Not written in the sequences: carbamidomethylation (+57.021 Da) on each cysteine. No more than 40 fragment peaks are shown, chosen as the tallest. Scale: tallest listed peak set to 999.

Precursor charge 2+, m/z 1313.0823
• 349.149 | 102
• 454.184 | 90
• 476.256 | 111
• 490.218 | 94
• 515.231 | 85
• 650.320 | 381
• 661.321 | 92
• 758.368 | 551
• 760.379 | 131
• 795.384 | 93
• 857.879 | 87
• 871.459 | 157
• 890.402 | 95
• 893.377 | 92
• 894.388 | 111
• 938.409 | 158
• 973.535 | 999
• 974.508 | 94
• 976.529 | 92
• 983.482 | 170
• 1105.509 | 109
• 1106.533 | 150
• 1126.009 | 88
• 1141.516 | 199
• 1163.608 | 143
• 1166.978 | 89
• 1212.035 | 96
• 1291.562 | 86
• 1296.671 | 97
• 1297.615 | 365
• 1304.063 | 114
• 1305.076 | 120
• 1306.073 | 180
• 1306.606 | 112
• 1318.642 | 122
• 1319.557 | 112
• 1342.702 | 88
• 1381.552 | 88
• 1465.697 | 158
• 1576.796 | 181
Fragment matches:
y5: 661.321
y6 +P: 758.368
y7 +I: 871.459
b7: 650.320
y8-NH3: 983.482
Match: AASSSFVTCPTCQGNGEIPQEQEK
Reliability: possible

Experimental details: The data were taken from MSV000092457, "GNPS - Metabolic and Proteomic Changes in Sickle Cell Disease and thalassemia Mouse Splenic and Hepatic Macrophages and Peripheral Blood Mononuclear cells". This one is from Mus musculus. The sample: material: spleen macrophages; health: beta-thalassemia; genotype: Hbbth3/+ (heterozygous beta1/beta2 globin deletion). Enzyme used for proteolysis: trypsin. The spectra were recorded on timsTOF Pro 2.